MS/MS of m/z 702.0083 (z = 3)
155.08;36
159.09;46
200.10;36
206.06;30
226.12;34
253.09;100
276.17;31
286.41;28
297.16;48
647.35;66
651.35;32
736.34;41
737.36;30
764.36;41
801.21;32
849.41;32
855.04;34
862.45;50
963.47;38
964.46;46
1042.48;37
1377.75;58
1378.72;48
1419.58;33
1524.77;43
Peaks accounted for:
651.35 → y6
1042.48 → y9 +DFE
200.10 → b2 +AQ
297.16 → b3 +P
736.34 → b8
849.41 → b9 +L
963.47 → b10 +N
Proposed sequence: AQPHSSAGLNVDFESVFGNK
Probability correct: 90%
PTMs: none
Molecular formula: C92H138N26O31
Explained intensity: 25%
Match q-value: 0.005
Neutral mass: 2103.003 Da
Peptide ends: one end was not made by the enzyme
Residues the ladder does not order: A1-Q2, H4-G8, D12-E14, S15-K20

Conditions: The sample analysed here came from Mus musculus. Digestion protease: trypsin. Recorded with HCD fragmentation (instrument: Orbitrap Exploris 480).